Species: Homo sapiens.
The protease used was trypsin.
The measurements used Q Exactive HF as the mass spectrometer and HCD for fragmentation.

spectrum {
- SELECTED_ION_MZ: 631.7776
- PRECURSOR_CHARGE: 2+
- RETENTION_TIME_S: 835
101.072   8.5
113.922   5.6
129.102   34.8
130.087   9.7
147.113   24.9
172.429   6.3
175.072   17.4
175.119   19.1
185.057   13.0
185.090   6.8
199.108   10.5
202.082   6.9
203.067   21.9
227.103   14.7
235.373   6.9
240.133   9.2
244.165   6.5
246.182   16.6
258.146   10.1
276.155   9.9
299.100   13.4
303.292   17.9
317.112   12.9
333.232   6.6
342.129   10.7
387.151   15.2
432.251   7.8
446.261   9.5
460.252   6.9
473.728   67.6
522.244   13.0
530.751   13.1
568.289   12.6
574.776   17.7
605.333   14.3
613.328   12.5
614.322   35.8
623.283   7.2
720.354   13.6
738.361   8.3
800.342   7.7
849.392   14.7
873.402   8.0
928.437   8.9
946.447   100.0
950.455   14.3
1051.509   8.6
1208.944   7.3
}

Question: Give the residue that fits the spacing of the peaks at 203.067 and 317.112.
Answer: They sit 114.045 apart, and that matches asparagine (N) (residue mass 114.043).

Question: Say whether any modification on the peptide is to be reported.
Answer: No, none.

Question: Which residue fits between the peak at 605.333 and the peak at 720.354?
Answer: The match is aspartate (D): gap 115.021, residue mass 115.027.

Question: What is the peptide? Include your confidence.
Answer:
- DSNPEDSGEGKK (prob. 99%)

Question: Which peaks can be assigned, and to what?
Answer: 147.113 [y1] | 605.333 [y6] | 720.354 [y7] | 849.392 [y8] | 946.447 [y9] | 473.728 [y9 2+] | 530.751 [y10 2+] | 203.067 [b2] | 317.112 [b3] | 129.102 [y1-H2O] | 130.087 [y1-NH3] | 928.437 [y9-H2O] | 522.244 [y10-NH3 2+] | 185.057 [b2-H2O] | 299.100 [b3-H2O] | 175.072 [a2] | 199.108 [int(PE-CO)] | 202.082 [int(SN)] | 227.103 [int(PE)] | 342.129 [int(PED)]

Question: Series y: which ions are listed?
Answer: y1, y6, y7, y8, y9 and y10.